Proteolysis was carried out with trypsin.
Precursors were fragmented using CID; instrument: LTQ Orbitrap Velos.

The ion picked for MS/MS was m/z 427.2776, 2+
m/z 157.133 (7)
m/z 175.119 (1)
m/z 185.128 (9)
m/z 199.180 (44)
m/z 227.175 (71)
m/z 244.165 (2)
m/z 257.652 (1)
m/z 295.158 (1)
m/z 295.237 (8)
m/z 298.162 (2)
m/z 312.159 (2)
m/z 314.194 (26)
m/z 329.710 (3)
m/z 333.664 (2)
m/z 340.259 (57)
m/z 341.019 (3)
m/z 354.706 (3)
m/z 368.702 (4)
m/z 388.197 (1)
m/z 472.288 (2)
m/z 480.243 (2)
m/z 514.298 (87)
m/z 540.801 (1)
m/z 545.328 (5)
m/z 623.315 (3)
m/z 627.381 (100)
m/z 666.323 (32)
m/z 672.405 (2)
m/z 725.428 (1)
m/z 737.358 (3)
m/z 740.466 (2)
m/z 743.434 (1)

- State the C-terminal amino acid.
  That is arginine (R).

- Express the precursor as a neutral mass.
  852.541 Da [(m/z − 1.00728) × 2].

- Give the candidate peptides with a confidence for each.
  ILLLEPR
How sure: 85%
Could also be: none

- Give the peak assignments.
  175.119 y(1)
199.180 a(2)
227.175 b(2)
257.652 y(4) 2+
314.194 y(5) 2+
340.259 b(3)
514.298 y(4)
627.381 y(5)
740.466 y(6)

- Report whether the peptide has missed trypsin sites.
  No.

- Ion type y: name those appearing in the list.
  y1, y4, y5 and y6.